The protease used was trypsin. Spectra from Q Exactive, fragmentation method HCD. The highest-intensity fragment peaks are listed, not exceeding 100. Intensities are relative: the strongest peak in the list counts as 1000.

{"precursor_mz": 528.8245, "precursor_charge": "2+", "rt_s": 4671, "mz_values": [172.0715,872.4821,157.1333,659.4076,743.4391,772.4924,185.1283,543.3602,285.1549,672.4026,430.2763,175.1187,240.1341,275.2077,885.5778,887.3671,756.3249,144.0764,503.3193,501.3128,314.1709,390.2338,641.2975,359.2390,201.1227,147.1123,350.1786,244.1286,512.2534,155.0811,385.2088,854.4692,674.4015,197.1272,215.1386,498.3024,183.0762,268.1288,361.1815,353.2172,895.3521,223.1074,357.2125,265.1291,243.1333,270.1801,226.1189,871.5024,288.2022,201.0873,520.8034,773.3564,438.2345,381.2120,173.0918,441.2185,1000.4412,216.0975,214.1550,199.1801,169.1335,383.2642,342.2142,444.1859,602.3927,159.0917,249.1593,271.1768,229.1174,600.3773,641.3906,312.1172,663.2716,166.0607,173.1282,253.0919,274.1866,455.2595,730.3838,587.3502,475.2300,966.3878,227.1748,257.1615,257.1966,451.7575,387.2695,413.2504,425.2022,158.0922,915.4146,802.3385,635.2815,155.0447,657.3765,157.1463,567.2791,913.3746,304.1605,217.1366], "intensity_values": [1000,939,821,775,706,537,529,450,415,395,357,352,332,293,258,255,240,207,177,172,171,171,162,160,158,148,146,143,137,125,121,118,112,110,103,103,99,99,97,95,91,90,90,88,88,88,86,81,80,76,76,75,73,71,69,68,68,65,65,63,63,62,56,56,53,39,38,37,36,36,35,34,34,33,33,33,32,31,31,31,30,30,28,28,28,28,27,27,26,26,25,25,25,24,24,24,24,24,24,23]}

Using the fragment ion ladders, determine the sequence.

Precursor m/z = 528.8245, charge = 2+, neutral mass = 1055.634 Da.

The y-ion series, read from the C-terminus, with a start of 19.018 (water plus a proton):
y1 147.1123: +128.0945 = K
y2 275.2077: +128.0954 = K
y3 390.2338: +115.0261 = D
y4 503.3193: +113.0855 = L/I
y5 602.3927: +99.0734 = V
y6 659.4076: +57.0149 = G
y7 772.4924: +113.0848 = L/I
y8 885.5778: +113.0854 = L/I
Taking the last y ion from MH+ leaves 171.06 = a gap that fits G + N (order open)

Series: b; read from: N-terminus; start: a proton (1.007):
b? 172.0715: +171.0642 = a gap that fits G + N (order open)
b? 285.1549: +113.0834 = L/I
b? 455.2595: +170.1046 = a gap that fits A + V, or G + L/I (order open)

Combined: [171.0642 Da]LLGVLDKK. These steps give only the mass of each gap. Each L may be isoleucine.

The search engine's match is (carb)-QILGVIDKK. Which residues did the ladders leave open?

171.0642: (carb)-Q, 171.064 by calculation
The whole peptide comes to 1055.634 Da, against 1055.634 measured.

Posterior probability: 85%
Assigned peaks:
| m/z | ion |
|---|---|
| 172.0715 | b1 |
| 659.4076 | y6 |
| 772.4924 | y7 |
| 285.1549 | b2 |
| 275.2077 | y2 |
| 885.5778 | y8 |
| 144.0764 | a1 |
| 503.3193 | y4 |
| 390.2338 | y3 |
| 147.1123 | y1 |
| 385.2088 | GVID internal |
| 268.1288 | b2-17 |
| 357.2125 | IDK internal |
| 270.1801 | LGV internal |
| 438.2345 | b4-17 |
| 381.2120 | b3-17 |
| 383.2642 | ILGV internal |
| 602.3927 | y5 |
| 641.3906 | y6-18 |
| 455.2595 | b4 |
| 257.1615 | a2 |
| 257.1966 | y2-18 |